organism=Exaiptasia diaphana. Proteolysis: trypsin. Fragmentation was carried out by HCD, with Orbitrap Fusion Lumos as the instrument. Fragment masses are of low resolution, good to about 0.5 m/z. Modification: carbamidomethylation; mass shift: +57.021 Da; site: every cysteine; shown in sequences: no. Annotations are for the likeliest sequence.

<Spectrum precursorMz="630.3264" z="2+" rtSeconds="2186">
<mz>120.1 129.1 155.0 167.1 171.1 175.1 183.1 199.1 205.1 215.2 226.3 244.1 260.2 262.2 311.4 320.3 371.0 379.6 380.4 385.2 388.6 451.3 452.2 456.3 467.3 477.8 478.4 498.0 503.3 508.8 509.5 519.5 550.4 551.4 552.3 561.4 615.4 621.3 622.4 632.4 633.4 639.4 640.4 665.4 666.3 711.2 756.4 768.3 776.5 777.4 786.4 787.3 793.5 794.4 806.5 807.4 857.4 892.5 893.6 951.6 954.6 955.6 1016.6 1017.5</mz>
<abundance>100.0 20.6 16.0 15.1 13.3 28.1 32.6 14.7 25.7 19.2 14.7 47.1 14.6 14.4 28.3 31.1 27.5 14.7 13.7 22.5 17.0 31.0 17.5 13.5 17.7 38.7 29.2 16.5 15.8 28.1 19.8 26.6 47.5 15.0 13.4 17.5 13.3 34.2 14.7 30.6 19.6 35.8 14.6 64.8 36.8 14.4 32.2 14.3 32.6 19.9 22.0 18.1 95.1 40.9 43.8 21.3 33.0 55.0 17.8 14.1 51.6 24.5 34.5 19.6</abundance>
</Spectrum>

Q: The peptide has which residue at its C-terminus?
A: That is lysine (K).

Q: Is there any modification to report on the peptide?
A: No, there is none to report.

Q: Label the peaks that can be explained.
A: 244.1 [y2 +PK], 503.3 [y4 +CV], 756.4 [y7 +GPV], 857.4 [y8 +T], 954.6 [y9 +P], 477.8 [y9^2], 205.1 [b2 +FG], 561.4 [b6], 1016.6 [b10], 129.1 [y1-18], 385.2 [b4-18], 621.3 [prec-18^2], 955.6 [y9 isotope], 1017.5 [b10 isotope]

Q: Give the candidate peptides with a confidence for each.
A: FGTPTGPVCVPK
Match probability: 99%

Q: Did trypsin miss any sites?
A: No missed sites.

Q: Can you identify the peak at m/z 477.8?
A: You are looking at y9^2 at m/z 477.8, which corresponds to the last 9 residues (PTGPVCVPK), charge 2+.

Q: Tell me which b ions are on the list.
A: b2, b6 and b10.